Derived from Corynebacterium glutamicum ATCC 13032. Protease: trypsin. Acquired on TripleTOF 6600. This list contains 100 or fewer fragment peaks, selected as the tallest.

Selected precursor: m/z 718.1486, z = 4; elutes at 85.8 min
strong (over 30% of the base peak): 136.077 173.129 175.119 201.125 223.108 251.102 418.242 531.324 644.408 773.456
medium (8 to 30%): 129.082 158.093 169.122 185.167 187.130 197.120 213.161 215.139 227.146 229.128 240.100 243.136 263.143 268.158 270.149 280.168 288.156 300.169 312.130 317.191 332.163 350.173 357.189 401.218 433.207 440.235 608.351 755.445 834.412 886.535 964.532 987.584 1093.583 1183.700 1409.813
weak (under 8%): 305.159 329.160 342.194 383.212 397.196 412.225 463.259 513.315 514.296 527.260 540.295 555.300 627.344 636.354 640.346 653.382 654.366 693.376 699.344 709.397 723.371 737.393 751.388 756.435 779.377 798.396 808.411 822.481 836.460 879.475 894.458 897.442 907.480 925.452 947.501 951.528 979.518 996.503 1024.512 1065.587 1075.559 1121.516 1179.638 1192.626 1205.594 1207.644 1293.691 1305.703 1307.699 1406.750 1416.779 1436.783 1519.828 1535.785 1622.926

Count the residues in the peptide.
26 residues long.

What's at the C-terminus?
Arginine (R)

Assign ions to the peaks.
mz,ion
175.12,y1 +R
317.19,y3 +AA
418.24,y4 +T
531.32,y5 +I
644.41,y6 +L
773.46,y7 +E
886.54,y8 +L
987.58,y9 +T
1183.70,y11 +PV
1409.81,y13 +PE
1622.93,y15 +GR
201.13,b2 +SI
288.16,b3 +S
158.09,y1-NH3
229.13,y2-NH3
300.17,y3-NH3
401.22,y4-NH3
513.32,y5-H2O
514.30,y5-NH3
755.45,y7-H2O
756.44,y7-NH3
270.15,b3-H2O
433.21,b4-H2O
173.13,a2
185.17,int. VL-CO
213.16,int. VL
215.14,int. TL
223.11,int. SY-CO
243.14,int. LE
251.10,int. SY
332.16,int. SYV-H2O
350.17,int. SYV
463.26,int. ISYV
136.08,Imm-Y

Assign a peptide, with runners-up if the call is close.
SISYVLVEQLDGRPEPVTLELITAAR
Assignment confidence: 99%

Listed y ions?
y1, y3, y4, y5, y6, y7, y8, y9, y11, y13 and y15.

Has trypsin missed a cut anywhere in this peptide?
Missed sites: 0.

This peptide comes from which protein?
Electron transfer flavoprotein alpha-subunit (Cgl1231, Q8NR33), residues 2 to 27.

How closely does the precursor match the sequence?
Theoretical m/z = 718.1472, thus error = +2.0 ppm.